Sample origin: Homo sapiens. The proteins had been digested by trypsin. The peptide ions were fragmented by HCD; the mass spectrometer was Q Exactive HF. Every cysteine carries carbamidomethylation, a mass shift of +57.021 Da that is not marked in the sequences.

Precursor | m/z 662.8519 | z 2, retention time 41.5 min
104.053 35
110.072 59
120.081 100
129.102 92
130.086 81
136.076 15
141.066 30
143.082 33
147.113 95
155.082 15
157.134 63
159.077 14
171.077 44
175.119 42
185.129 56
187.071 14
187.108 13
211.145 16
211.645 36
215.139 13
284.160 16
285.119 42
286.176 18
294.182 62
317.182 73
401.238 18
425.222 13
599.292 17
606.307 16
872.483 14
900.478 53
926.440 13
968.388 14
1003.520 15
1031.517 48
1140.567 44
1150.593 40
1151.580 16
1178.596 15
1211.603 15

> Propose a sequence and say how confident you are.
LATIERSEMFK
Confidence: 99%

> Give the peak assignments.
104.05 imm(M)
120.08 imm(F)
129.10 y1-18
130.09 y1-17
147.11 y1
157.13 a2
185.13 b2
215.14 int. TI
286.18 b3
294.18 y2
425.22 y3
606.31 y10^2+
872.48 a8
900.48 b8
926.44 y7
1003.52 a9
1031.52 b9
1140.57 y9
1150.59 a10
1178.60 b10
1211.60 y10

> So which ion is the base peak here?
m/z 120.081 corresponds to imm(F), i.e. the immonium ion of phenylalanine.

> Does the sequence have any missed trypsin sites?
Count: 1. Location: after R6.